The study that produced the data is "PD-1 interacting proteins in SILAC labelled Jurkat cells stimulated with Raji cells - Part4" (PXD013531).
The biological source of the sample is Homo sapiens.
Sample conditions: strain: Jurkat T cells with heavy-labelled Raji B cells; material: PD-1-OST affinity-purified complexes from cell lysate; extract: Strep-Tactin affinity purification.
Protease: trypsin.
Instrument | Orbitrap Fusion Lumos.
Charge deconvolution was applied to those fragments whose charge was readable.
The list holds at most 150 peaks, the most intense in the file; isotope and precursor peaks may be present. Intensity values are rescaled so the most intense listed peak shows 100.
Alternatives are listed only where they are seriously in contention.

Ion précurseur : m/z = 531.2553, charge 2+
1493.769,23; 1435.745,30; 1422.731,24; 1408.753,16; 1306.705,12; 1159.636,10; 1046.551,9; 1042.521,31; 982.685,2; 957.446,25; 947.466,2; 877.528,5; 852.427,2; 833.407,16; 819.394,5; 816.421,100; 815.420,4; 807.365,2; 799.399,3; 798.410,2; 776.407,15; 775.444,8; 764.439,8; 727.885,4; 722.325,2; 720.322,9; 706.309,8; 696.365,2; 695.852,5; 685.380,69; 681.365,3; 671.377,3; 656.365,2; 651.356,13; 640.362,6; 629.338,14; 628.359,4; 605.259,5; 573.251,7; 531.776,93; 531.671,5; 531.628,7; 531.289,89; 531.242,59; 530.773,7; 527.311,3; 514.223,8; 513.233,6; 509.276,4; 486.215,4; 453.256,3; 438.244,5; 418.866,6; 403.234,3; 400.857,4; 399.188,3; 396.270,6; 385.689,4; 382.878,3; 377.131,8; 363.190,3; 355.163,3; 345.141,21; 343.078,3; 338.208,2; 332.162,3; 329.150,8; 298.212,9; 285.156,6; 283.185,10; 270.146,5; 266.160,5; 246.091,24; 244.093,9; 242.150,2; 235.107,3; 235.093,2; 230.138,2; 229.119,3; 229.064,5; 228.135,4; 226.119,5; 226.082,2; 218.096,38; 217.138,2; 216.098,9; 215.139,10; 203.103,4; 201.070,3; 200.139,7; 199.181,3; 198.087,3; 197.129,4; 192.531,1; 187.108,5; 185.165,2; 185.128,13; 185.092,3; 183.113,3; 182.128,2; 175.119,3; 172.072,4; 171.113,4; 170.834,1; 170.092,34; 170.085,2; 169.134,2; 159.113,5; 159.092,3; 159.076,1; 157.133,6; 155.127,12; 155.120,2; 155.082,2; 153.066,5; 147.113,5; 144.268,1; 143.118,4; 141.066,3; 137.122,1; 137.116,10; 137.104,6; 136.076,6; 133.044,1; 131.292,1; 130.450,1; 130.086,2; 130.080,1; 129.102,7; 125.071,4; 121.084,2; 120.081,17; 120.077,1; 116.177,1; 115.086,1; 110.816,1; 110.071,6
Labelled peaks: y1-H2O at 137.116, y1 at 155.127, a2 at 218.096, b2-NH3 at 229.064, b2 at 246.091, y2-NH3 at 266.160, y2 at 283.185, b3 at 377.131, y3 at 396.270, y4 at 527.311, y5 at 628.359, y6 at 685.380, y7-H2O at 798.410, y7-NH3 at 799.399, y7 at 816.421, y8 at 947.466
Proposed peptides: {"NMMGTMIQK[Label:13C(6)15N(2)]": "99%"}
Calculated monoisotopic mass: 1060.4959 Da | Intensity explained: 24% | Bonds covered: 8 of 8 | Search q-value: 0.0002 | Source protein: Nuclear factor NF-kappa-B p100 subunit (NFKB2, Q00653) | Location: 145-153